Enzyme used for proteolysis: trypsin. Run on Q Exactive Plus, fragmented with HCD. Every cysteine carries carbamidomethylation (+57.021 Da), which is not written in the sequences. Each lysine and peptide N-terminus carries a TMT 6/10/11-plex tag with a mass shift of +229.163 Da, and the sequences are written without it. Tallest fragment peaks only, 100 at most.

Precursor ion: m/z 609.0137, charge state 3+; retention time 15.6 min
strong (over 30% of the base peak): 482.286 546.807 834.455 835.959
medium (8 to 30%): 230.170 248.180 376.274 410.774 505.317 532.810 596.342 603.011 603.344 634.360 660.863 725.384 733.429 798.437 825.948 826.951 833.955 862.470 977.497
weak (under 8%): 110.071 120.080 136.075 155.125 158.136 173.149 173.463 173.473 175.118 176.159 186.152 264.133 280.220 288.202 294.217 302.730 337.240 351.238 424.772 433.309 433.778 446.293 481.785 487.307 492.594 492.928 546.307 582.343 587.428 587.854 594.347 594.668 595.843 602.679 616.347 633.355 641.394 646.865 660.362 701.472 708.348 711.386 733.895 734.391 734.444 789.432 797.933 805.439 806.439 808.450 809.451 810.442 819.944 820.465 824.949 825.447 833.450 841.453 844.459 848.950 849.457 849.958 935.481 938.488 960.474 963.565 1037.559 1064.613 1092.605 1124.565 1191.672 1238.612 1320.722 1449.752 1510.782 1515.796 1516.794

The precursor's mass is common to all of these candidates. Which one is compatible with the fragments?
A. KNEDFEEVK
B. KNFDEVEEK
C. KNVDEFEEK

B, KNFDEVEEK. Tally of matched b and y ions: 12 for A, 23 for B and 15 for C.

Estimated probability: 99%
Assignments: {"120.080": "immonium F", "230.170": "whole tag", "294.217": "b1++", "351.238": "b2++", "376.274": "y1+", "424.772": "b3++", "482.286": "b4++", "487.307": "y2-H2O+", "505.317": "y2+", "546.807": "b5++", "587.428": "b1+", "596.342": "b6++", "603.011": "parent-H2O+++", "603.344": "parent-NH3+++", "616.347": "y3-H2O+", "634.360": "y3+", "660.863": "b7++", "701.472": "b2+", "725.384": "b8++", "733.429": "y4+", "844.459": "y5-H2O+", "862.470": "y5+", "960.474": "y6-NH3+", "963.565": "b4+", "977.497": "y6+", "1064.613": "a5+", "1092.605": "b5+", "1124.565": "y7+", "1191.672": "b6+", "1238.612": "y8+", "1320.722": "b7+", "1449.752": "b8+"}